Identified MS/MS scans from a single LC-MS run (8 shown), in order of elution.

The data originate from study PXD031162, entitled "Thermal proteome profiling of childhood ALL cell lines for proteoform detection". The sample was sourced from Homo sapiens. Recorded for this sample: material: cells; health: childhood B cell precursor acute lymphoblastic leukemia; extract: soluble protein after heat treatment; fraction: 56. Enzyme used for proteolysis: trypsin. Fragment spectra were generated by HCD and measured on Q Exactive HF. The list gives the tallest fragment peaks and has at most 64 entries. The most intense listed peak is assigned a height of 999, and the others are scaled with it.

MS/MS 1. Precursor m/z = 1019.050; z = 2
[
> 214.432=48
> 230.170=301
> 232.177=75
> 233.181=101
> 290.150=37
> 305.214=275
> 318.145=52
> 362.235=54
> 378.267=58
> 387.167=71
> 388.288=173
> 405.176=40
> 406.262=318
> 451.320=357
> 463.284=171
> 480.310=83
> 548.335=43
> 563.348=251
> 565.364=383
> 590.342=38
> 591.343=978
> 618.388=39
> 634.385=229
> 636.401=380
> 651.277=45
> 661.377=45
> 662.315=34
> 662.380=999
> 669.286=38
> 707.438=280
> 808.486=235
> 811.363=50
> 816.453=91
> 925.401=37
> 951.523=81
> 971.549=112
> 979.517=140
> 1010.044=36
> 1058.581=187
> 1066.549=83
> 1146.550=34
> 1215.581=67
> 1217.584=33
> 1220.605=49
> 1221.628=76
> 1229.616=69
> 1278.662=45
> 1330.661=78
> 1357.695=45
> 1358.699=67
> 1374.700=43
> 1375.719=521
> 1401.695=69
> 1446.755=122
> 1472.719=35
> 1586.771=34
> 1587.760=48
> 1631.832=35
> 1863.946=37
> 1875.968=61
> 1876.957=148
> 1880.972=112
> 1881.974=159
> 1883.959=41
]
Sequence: [TMTpro]-TGQAPGYSYTAANK[TMTpro]
How sure: 99%
Could also be: none found
Source protein: Cytochrome c (CYCS, P99999); Precursor neutral mass: 2036.085 Da
Peak annotations:
[
> 214.432=48 (?)
> 230.170=301 (?)
> 232.177=75 (?)
> 233.181=101 (?)
> 290.150=37 (?)
> 305.214=275 (cleaved tag)
> 318.145=52 (internal-PGY)
> 362.235=54 (?)
> 378.267=58 (a1)
> 387.167=71 (?)
> 388.288=173 (?)
> 405.176=40 (internal-PGYS)
> 406.262=318 (b1)
> 451.320=357 (y1)
> 463.284=171 (b2)
> 480.310=83 (?)
> 548.335=43 (y2-NH3)
> 563.348=251 (a3)
> 565.364=383 (y2)
> 590.342=38 (?)
> 591.343=978 (b3)
> 618.388=39 (y3-H2O)
> 634.385=229 (a4)
> 636.401=380 (y3)
> 651.277=45 (?)
> 661.377=45 (?)
> 662.315=34 (?)
> 662.380=999 (b4)
> 669.286=38 (internal-PGYSYT)
> 707.438=280 (y4)
> 808.486=235 (y5)
> 811.363=50 (?)
> 816.453=91 (b6)
> 925.401=37 (?)
> 951.523=81 (a7)
> 971.549=112 (y6)
> 979.517=140 (b7)
> 1010.044=36 (prec-H2O 2+)
> 1058.581=187 (y7)
> 1066.549=83 (b8)
> 1146.550=34 (?)
> 1215.581=67 (?)
> 1217.584=33 (?)
> 1220.605=49 (?)
> 1221.628=76 (?)
> 1229.616=69 (b9)
> 1278.662=45 (y9)
> 1330.661=78 (b10)
> 1357.695=45 (?)
> 1358.699=67 (y10-NH3)
> 1374.700=43 (?)
> 1375.719=521 (y10)
> 1401.695=69 (b11)
> 1446.755=122 (y11)
> 1472.719=35 (?)
> 1586.771=34 (b13)
> 1587.760=48 (?)
> 1631.832=35 (y13)
> 1863.946=37 (?)
> 1875.968=61 (?)
> 1876.957=148 (?)
> 1880.972=112 (?)
> 1881.974=159 (?)
> 1883.959=41 (?)
]

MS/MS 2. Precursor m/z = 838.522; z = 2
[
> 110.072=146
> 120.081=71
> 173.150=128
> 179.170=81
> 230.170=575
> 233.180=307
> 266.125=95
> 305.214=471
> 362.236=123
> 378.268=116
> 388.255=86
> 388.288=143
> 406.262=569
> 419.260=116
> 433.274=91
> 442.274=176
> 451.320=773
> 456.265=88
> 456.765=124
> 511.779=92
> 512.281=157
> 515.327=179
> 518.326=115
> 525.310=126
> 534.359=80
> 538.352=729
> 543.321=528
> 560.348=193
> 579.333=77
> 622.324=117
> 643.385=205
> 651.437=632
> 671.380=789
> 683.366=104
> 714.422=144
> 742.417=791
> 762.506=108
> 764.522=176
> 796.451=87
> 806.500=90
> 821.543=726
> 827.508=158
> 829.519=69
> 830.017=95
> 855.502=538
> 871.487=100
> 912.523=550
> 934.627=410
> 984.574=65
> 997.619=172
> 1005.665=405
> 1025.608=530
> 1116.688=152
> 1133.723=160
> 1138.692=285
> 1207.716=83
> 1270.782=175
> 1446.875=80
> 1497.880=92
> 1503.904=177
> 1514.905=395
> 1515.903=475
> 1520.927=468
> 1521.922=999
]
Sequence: [TMTpro]-THQALGILSK[TMTpro]
How sure: 99%
Could also be: none found
Source protein: Lamina-associated polypeptide 2, isoform alpha (TMPO, P42166); Precursor neutral mass: 1675.029 Da
Peak annotations:
[
> 110.072=146 (imm. H)
> 120.081=71 (?)
> 173.150=128 (?)
> 179.170=81 (?)
> 230.170=575 (?)
> 233.180=307 (?)
> 266.125=95 (internal-HQ)
> 305.214=471 (cleaved tag)
> 362.236=123 (?)
> 378.268=116 (a1)
> 388.255=86 (?)
> 388.288=143 (?)
> 406.262=569 (b1)
> 419.260=116 (?)
> 433.274=91 (?)
> 442.274=176 (?)
> 451.320=773 (y1)
> 456.265=88 (?)
> 456.765=124 (b6 2+)
> 511.779=92 (?)
> 512.281=157 (?)
> 515.327=179 (a2)
> 518.326=115 (?)
> 525.310=126 (b2-H2O)
> 534.359=80 (?)
> 538.352=729 (y2)
> 543.321=528 (b2)
> 560.348=193 (?)
> 579.333=77 (?)
> 622.324=117 (?)
> 643.385=205 (a3)
> 651.437=632 (y3)
> 671.380=789 (b3)
> 683.366=104 (?)
> 714.422=144 (a4)
> 742.417=791 (b4)
> 762.506=108 (?)
> 764.522=176 (y4)
> 796.451=87 (?)
> 806.500=90 (?)
> 821.543=726 (y5)
> 827.508=158 (a5)
> 829.519=69 (prec-H2O 2+)
> 830.017=95 (prec-H2O 2+ 13C)
> 855.502=538 (b5)
> 871.487=100 (?)
> 912.523=550 (b6)
> 934.627=410 (y6)
> 984.574=65 (?)
> 997.619=172 (a7)
> 1005.665=405 (y7)
> 1025.608=530 (b7)
> 1116.688=152 (y8-NH3)
> 1133.723=160 (y8)
> 1138.692=285 (b8)
> 1207.716=83 (b9-H2O)
> 1270.782=175 (y9)
> 1446.875=80 (?)
> 1497.880=92 (?)
> 1503.904=177 (?)
> 1514.905=395 (?)
> 1515.903=475 (?)
> 1520.927=468 (?)
> 1521.922=999 (?)
]

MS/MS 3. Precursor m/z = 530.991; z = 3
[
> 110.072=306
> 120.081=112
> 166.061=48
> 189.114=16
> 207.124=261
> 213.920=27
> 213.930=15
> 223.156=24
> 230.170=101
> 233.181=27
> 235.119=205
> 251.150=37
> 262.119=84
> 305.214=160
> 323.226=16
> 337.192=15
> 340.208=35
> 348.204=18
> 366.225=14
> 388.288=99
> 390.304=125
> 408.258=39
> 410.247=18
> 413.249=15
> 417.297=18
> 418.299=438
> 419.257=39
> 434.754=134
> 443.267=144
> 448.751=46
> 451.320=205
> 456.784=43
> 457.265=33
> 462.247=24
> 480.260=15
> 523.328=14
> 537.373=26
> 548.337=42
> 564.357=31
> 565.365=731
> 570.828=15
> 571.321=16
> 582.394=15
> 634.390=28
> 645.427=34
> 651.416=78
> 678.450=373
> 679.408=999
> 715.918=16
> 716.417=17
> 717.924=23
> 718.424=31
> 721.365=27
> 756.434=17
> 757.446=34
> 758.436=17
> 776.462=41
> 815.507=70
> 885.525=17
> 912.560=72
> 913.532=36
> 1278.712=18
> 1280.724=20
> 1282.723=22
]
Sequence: [TMTpro]-IFNPHLNK[TMTpro]
How sure: 99%
Could also be: none found
Source protein: Transcription cofactor vestigial-like protein 4 (VGLL4, Q14135); Precursor neutral mass: 1589.951 Da
Peak annotations:
[
> 110.072=306 (imm. H)
> 120.081=112 (imm. F)
> 166.061=48 (?)
> 189.114=16 (?)
> 207.124=261 (internal-PH-CO)
> 213.920=27 (?)
> 213.930=15 (?)
> 223.156=24 (internal-HL-CO)
> 230.170=101 (?)
> 233.181=27 (?)
> 235.119=205 (internal-PH)
> 251.150=37 (internal-HL)
> 262.119=84 (internal-FN)
> 305.214=160 (cleaved tag)
> 323.226=16 (?)
> 337.192=15 (?)
> 340.208=35 (?)
> 348.204=18 (internal-PHL)
> 366.225=14 (?)
> 388.288=99 (?)
> 390.304=125 (a1)
> 408.258=39 (y4 2+)
> 410.247=18 (?)
> 413.249=15 (?)
> 417.297=18 (?)
> 418.299=438 (b1)
> 419.257=39 (?)
> 434.754=134 (?)
> 443.267=144 (?)
> 448.751=46 (b5-NH3 2+)
> 451.320=205 (y1)
> 456.784=43 (y5 2+)
> 457.265=33 (b5 2+)
> 462.247=24 (internal-NPHL)
> 480.260=15 (?)
> 523.328=14 (?)
> 537.373=26 (a2)
> 548.337=42 (y2-NH3)
> 564.357=31 (?)
> 565.365=731 (b2)
> 570.828=15 (b7 2+)
> 571.321=16 (?)
> 582.394=15 (?)
> 634.390=28 (?)
> 645.427=34 (?)
> 651.416=78 (a3)
> 678.450=373 (y3)
> 679.408=999 (b3)
> 715.918=16 (?)
> 716.417=17 (?)
> 717.924=23 (?)
> 718.424=31 (?)
> 721.365=27 (?)
> 756.434=17 (?)
> 757.446=34 (?)
> 758.436=17 (?)
> 776.462=41 (b4)
> 815.507=70 (y4)
> 885.525=17 (a5)
> 912.560=72 (y5)
> 913.532=36 (b5)
> 1278.712=18 (?)
> 1280.724=20 (?)
> 1282.723=22 (?)
]

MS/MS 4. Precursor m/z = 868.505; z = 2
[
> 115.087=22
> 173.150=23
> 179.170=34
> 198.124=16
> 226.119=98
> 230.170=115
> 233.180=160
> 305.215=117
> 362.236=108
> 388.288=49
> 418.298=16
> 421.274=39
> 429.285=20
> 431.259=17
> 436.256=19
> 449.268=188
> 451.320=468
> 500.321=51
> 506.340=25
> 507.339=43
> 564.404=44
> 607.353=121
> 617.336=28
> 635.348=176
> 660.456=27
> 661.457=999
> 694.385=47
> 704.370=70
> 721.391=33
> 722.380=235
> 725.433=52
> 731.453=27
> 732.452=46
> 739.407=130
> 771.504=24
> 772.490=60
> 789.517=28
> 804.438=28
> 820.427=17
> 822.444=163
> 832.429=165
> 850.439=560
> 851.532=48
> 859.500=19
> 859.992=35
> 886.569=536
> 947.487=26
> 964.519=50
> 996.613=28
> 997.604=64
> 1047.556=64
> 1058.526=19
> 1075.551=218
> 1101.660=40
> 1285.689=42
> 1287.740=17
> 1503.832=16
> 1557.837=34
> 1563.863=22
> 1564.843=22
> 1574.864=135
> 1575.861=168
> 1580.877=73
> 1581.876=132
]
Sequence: [TMTpro]-GSWSQPQPLK[TMTpro]
How sure: 99%
Could also be: none found
Source protein: RAS protein activator like-3 (RASAL3, Q86YV0); Precursor neutral mass: 1734.995 Da
Peak annotations:
[
> 115.087=22 (?)
> 173.150=23 (?)
> 179.170=34 (?)
> 198.124=16 (internal-QP-CO)
> 226.119=98 (internal-QP)
> 230.170=115 (?)
> 233.180=160 (?)
> 305.215=117 (cleaved tag)
> 362.236=108 (b1)
> 388.288=49 (?)
> 418.298=16 (?)
> 421.274=39 (a2)
> 429.285=20 (?)
> 431.259=17 (b2-H2O)
> 436.256=19 (internal-PQPL)
> 449.268=188 (b2)
> 451.320=468 (y1)
> 500.321=51 (?)
> 506.340=25 (?)
> 507.339=43 (?)
> 564.404=44 (y2)
> 607.353=121 (a3)
> 617.336=28 (b3-H2O)
> 635.348=176 (b3)
> 660.456=27 (?)
> 661.457=999 (y3)
> 694.385=47 (a4)
> 704.370=70 (b4-H2O)
> 721.391=33 (?)
> 722.380=235 (b4)
> 725.433=52 (?)
> 731.453=27 (?)
> 732.452=46 (?)
> 739.407=130 (?)
> 771.504=24 (y4-H2O)
> 772.490=60 (y4-NH3)
> 789.517=28 (y4)
> 804.438=28 (?)
> 820.427=17 (?)
> 822.444=163 (a5)
> 832.429=165 (b5-H2O)
> 850.439=560 (b5)
> 851.532=48 (?)
> 859.500=19 (prec-H2O 2+)
> 859.992=35 (prec-NH3 2+)
> 886.569=536 (y5)
> 947.487=26 (b6)
> 964.519=50 (?)
> 996.613=28 (?)
> 997.604=64 (y6-NH3)
> 1047.556=64 (a7)
> 1058.526=19 (b7-NH3)
> 1075.551=218 (b7)
> 1101.660=40 (y7)
> 1285.689=42 (b9)
> 1287.740=17 (y8)
> 1503.832=16 (?)
> 1557.837=34 (?)
> 1563.863=22 (?)
> 1564.843=22 (?)
> 1574.864=135 (?)
> 1575.861=168 (?)
> 1580.877=73 (?)
> 1581.876=132 (?)
]

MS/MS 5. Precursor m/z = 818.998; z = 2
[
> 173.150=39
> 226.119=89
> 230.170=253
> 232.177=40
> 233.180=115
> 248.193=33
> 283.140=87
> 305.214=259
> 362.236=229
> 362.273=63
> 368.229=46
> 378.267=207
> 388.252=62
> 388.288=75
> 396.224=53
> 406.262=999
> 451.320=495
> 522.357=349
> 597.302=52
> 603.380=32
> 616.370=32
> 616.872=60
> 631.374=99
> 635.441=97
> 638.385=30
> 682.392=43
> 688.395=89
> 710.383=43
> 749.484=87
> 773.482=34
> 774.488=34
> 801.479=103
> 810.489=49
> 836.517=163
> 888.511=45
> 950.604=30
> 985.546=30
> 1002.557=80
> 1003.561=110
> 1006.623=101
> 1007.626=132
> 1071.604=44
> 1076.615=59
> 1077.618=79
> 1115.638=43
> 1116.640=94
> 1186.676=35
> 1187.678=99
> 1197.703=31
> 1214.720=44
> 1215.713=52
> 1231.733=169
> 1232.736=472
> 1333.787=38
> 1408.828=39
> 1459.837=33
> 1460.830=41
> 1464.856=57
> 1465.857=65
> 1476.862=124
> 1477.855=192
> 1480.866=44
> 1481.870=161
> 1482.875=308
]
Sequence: [TMTpro]-TPQGLSNLAK[TMTpro]
How sure: 99%
Could also be: none found
Source protein: EKC/KEOPS complex subunit TP53RK (TP53RK, Q96S44); Precursor neutral mass: 1635.981 Da
Peak annotations:
[
> 173.150=39 (?)
> 226.119=89 (internal-PQ)
> 230.170=253 (?)
> 232.177=40 (?)
> 233.180=115 (?)
> 248.193=33 (?)
> 283.140=87 (internal-PQG)
> 305.214=259 (cleaved tag)
> 362.236=229 (?)
> 362.273=63 (?)
> 368.229=46 (?)
> 378.267=207 (a1)
> 388.252=62 (?)
> 388.288=75 (?)
> 396.224=53 (internal-PQGL)
> 406.262=999 (b1)
> 451.320=495 (y1)
> 522.357=349 (y2)
> 597.302=52 (internal-PQGLSN)
> 603.380=32 (a3)
> 616.370=32 (y9 2+)
> 616.872=60 (?)
> 631.374=99 (b3)
> 635.441=97 (y3)
> 638.385=30 (?)
> 682.392=43 (?)
> 688.395=89 (b4)
> 710.383=43 (?)
> 749.484=87 (y4)
> 773.482=34 (a5)
> 774.488=34 (a5 13C)
> 801.479=103 (b5)
> 810.489=49 (prec-NH3 2+)
> 836.517=163 (y5)
> 888.511=45 (b6)
> 950.604=30 (?)
> 985.546=30 (?)
> 1002.557=80 (b7)
> 1003.561=110 (?)
> 1006.623=101 (y7)
> 1007.626=132 (?)
> 1071.604=44 (?)
> 1076.615=59 (?)
> 1077.618=79 (?)
> 1115.638=43 (b8)
> 1116.640=94 (?)
> 1186.676=35 (b9)
> 1187.678=99 (?)
> 1197.703=31 (?)
> 1214.720=44 (?)
> 1215.713=52 (?)
> 1231.733=169 (y9)
> 1232.736=472 (?)
> 1333.787=38 (?)
> 1408.828=39 (?)
> 1459.837=33 (?)
> 1460.830=41 (?)
> 1464.856=57 (?)
> 1465.857=65 (?)
> 1476.862=124 (?)
> 1477.855=192 (?)
> 1480.866=44 (?)
> 1481.870=161 (?)
> 1482.875=308 (?)
]

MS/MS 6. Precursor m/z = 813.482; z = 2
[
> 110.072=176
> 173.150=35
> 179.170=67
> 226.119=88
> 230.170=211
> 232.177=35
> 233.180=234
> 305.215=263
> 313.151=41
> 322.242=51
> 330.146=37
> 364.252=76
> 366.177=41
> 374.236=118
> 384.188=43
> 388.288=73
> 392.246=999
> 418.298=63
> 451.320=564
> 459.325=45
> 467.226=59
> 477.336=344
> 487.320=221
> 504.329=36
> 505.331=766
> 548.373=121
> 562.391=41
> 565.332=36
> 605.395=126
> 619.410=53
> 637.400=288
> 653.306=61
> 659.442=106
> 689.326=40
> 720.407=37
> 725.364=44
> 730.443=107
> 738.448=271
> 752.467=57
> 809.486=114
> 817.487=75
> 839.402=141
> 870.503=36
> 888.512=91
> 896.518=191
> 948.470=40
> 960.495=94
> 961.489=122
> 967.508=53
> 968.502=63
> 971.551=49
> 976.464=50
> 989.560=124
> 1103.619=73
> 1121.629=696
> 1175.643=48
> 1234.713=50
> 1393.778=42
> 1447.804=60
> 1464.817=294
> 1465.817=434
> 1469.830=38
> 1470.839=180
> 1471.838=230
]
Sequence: [TMTpro]-SIPQSATWK[TMTpro]
How sure: 99%
Could also be: none found
Source protein: Transcriptional repressor p66-alpha (GATAD2A, Q86YP4); Precursor neutral mass: 1624.949 Da
Peak annotations:
[
> 110.072=176 (?)
> 173.150=35 (?)
> 179.170=67 (?)
> 226.119=88 (internal-PQ)
> 230.170=211 (?)
> 232.177=35 (?)
> 233.180=234 (?)
> 305.215=263 (cleaved tag)
> 313.151=41 (internal-PQS)
> 322.242=51 (?)
> 330.146=37 (?)
> 364.252=76 (a1)
> 366.177=41 (?)
> 374.236=118 (?)
> 384.188=43 (internal-PQSA)
> 388.288=73 (?)
> 392.246=999 (b1)
> 418.298=63 (?)
> 451.320=564 (y1)
> 459.325=45 (?)
> 467.226=59 (?)
> 477.336=344 (a2)
> 487.320=221 (b2-H2O)
> 504.329=36 (?)
> 505.331=766 (b2)
> 548.373=121 (?)
> 562.391=41 (?)
> 565.332=36 (?)
> 605.395=126 (?)
> 619.410=53 (?)
> 637.400=288 (y2)
> 653.306=61 (?)
> 659.442=106 (?)
> 689.326=40 (?)
> 720.407=37 (?)
> 725.364=44 (?)
> 730.443=107 (b4)
> 738.448=271 (y3)
> 752.467=57 (?)
> 809.486=114 (y4)
> 817.487=75 (?)
> 839.402=141 (?)
> 870.503=36 (b6-H2O)
> 888.512=91 (b6)
> 896.518=191 (y5)
> 948.470=40 (?)
> 960.495=94 (?)
> 961.489=122 (?)
> 967.508=53 (?)
> 968.502=63 (?)
> 971.551=49 (b7-H2O)
> 976.464=50 (?)
> 989.560=124 (b7)
> 1103.619=73 (y7-H2O)
> 1121.629=696 (y7)
> 1175.643=48 (b8)
> 1234.713=50 (y8)
> 1393.778=42 (?)
> 1447.804=60 (?)
> 1464.817=294 (?)
> 1465.817=434 (?)
> 1469.830=38 (?)
> 1470.839=180 (?)
> 1471.838=230 (?)
]

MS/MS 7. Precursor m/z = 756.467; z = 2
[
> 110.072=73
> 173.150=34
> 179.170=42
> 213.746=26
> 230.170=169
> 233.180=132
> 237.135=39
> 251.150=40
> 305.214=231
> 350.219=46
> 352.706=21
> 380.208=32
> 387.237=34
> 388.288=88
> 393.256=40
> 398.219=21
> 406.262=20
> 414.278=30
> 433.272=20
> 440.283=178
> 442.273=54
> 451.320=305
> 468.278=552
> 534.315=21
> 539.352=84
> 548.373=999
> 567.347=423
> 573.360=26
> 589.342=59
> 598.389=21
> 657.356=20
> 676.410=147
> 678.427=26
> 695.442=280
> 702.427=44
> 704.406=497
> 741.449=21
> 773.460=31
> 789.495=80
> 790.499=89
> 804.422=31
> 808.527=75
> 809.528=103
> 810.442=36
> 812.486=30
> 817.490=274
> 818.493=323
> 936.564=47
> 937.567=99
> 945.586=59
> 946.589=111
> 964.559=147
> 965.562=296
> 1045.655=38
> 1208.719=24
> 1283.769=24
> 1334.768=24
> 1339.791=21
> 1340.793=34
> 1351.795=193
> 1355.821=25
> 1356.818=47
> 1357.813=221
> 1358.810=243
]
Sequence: [TMTpro]-YVHLFPK[TMTpro]
How sure: 99%
Could also be: none found
Source protein: U5 small nuclear ribonucleoprotein 200 kDa helicase (SNRNP200, O75643); Precursor neutral mass: 1510.919 Da
Peak annotations:
[
> 110.072=73 (imm. H)
> 173.150=34 (?)
> 179.170=42 (?)
> 213.746=26 (?)
> 230.170=169 (?)
> 233.180=132 (?)
> 237.135=39 (internal-VH)
> 251.150=40 (internal-HL)
> 305.214=231 (cleaved tag)
> 350.219=46 (internal-VHL)
> 352.706=21 (?)
> 380.208=32 (?)
> 387.237=34 (?)
> 388.288=88 (?)
> 393.256=40 (?)
> 398.219=21 (internal-HLF)
> 406.262=20 (?)
> 414.278=30 (?)
> 433.272=20 (?)
> 440.283=178 (a1)
> 442.273=54 (?)
> 451.320=305 (y1)
> 468.278=552 (b1)
> 534.315=21 (?)
> 539.352=84 (a2)
> 548.373=999 (y2)
> 567.347=423 (b2)
> 573.360=26 (?)
> 589.342=59 (?)
> 598.389=21 (?)
> 657.356=20 (?)
> 676.410=147 (a3)
> 678.427=26 (?)
> 695.442=280 (y3)
> 702.427=44 (?)
> 704.406=497 (b3)
> 741.449=21 (?)
> 773.460=31 (?)
> 789.495=80 (a4)
> 790.499=89 (?)
> 804.422=31 (?)
> 808.527=75 (y4)
> 809.528=103 (?)
> 810.442=36 (?)
> 812.486=30 (?)
> 817.490=274 (b4)
> 818.493=323 (?)
> 936.564=47 (a5)
> 937.567=99 (?)
> 945.586=59 (y5)
> 946.589=111 (?)
> 964.559=147 (b5)
> 965.562=296 (?)
> 1045.655=38 (?)
> 1208.719=24 (?)
> 1283.769=24 (?)
> 1334.768=24 (?)
> 1339.791=21 (?)
> 1340.793=34 (?)
> 1351.795=193 (?)
> 1355.821=25 (?)
> 1356.818=47 (?)
> 1357.813=221 (?)
> 1358.810=243 (?)
]

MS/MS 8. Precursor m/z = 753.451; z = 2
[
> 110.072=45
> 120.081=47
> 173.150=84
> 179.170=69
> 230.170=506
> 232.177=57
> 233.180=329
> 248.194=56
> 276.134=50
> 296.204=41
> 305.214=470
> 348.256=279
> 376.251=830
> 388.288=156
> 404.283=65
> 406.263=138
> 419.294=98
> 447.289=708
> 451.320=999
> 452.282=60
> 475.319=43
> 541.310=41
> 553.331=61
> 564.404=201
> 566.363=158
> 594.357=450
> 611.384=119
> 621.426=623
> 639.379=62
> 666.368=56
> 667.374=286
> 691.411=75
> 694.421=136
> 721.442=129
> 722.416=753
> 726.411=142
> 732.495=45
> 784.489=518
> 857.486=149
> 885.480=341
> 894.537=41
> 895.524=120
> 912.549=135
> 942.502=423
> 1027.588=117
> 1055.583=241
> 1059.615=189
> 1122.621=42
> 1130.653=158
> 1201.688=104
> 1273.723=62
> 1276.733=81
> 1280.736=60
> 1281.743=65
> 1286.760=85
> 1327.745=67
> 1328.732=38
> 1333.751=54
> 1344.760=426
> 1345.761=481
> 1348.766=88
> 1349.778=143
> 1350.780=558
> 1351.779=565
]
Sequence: [TMTpro]-AAFQYGIK[TMTpro]
How sure: 99%
Could also be: none found
Source protein: Protein Red (IK, Q13123); Precursor neutral mass: 1504.887 Da
Peak annotations:
[
> 110.072=45 (?)
> 120.081=47 (imm. F)
> 173.150=84 (?)
> 179.170=69 (?)
> 230.170=506 (?)
> 232.177=57 (?)
> 233.180=329 (?)
> 248.194=56 (?)
> 276.134=50 (internal-FQ)
> 296.204=41 (?)
> 305.214=470 (cleaved tag)
> 348.256=279 (a1)
> 376.251=830 (b1)
> 388.288=156 (?)
> 404.283=65 (?)
> 406.263=138 (?)
> 419.294=98 (a2)
> 447.289=708 (b2)
> 451.320=999 (y1)
> 452.282=60 (?)
> 475.319=43 (?)
> 541.310=41 (?)
> 553.331=61 (?)
> 564.404=201 (y2)
> 566.363=158 (a3)
> 594.357=450 (b3)
> 611.384=119 (?)
> 621.426=623 (y3)
> 639.379=62 (?)
> 666.368=56 (?)
> 667.374=286 (?)
> 691.411=75 (?)
> 694.421=136 (a4)
> 721.442=129 (?)
> 722.416=753 (b4)
> 726.411=142 (?)
> 732.495=45 (?)
> 784.489=518 (y4)
> 857.486=149 (a5)
> 885.480=341 (b5)
> 894.537=41 (?)
> 895.524=120 (y5-NH3)
> 912.549=135 (y5)
> 942.502=423 (b6)
> 1027.588=117 (a7)
> 1055.583=241 (b7)
> 1059.615=189 (y6)
> 1122.621=42 (?)
> 1130.653=158 (y7)
> 1201.688=104 (?)
> 1273.723=62 (?)
> 1276.733=81 (?)
> 1280.736=60 (?)
> 1281.743=65 (?)
> 1286.760=85 (?)
> 1327.745=67 (?)
> 1328.732=38 (?)
> 1333.751=54 (?)
> 1344.760=426 (?)
> 1345.761=481 (?)
> 1348.766=88 (?)
> 1349.778=143 (?)
> 1350.780=558 (?)
> 1351.779=565 (?)
]